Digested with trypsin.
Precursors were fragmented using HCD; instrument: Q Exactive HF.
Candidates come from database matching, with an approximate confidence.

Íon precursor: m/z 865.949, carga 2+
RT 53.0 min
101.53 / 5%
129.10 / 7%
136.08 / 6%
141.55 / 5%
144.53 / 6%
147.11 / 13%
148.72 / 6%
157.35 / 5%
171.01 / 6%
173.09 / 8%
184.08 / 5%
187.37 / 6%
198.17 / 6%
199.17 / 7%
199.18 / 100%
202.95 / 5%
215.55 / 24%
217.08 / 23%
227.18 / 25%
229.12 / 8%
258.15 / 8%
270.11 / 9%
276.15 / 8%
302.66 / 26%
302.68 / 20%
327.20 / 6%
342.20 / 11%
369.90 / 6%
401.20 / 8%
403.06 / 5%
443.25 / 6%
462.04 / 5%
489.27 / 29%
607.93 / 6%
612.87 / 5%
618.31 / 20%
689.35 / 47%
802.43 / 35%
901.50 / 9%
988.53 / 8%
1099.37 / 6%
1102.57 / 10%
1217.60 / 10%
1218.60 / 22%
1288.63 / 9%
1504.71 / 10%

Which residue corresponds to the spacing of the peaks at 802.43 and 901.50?
Between the peaks lies a gap of 99.07, matching valine (V), for which the residue mass is 99.07.

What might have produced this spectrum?
LIDTSNDAVLAEGGVEK [very high]

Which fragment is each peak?
129.10 = y1-H2O | 147.11 = y1 | 199.18 = a2 | 217.08 = internal DT | 227.18 = b2 | 229.12 = internal ID | 258.15 = y2-H2O | 276.15 = y2 | 342.20 = b3 | 443.25 = b4 | 489.27 = y5 | 618.31 = y6 | 689.35 = y7 | 802.43 = y8 | 901.50 = y9 | 1288.63 = y13 | 1504.71 = y15

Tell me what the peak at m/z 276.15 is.
m/z 276.15 is labelled y2, which refers to the last 2 residues (EK), charge 1+.

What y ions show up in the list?
y1, y2, y5, y6, y7, y8, y9, y13 and y15.